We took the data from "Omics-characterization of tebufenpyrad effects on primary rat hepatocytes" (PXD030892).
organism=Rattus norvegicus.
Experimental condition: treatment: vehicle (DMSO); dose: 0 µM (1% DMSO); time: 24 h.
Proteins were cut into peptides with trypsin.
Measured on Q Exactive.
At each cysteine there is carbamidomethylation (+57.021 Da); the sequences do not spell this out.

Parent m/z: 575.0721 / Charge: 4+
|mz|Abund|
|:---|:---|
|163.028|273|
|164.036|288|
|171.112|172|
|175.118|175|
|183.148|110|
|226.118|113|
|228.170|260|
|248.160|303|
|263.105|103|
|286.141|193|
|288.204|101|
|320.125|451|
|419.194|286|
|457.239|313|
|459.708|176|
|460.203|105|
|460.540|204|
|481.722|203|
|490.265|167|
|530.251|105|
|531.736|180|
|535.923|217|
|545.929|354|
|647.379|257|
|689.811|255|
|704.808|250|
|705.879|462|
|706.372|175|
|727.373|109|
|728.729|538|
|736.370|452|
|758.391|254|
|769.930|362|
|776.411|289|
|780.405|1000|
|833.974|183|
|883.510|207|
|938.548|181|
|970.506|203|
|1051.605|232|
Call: IGDFVVKKPMVLGHEAAGTVTK
Estimated confidence: 0.99
Modified residues: none
Monoisotopic mass: 2296.2613 Da
Error: -0.9 ppm
Intensity explained: 44%
Bond coverage: 12 of 21
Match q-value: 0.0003
Identified fragments:
  248.160 y2+
  647.379 y7+
  776.411 y8+
  457.239 y9++
  970.506 y10+
  705.879 y14++
  769.930 y15++
  833.974 y16++
  883.510 y17++
  728.729 y21+++
  171.112 b2+
  286.141 b3+
  758.391 y8-H2O+
  320.125 int(GDF)
  419.194 int(GDFV)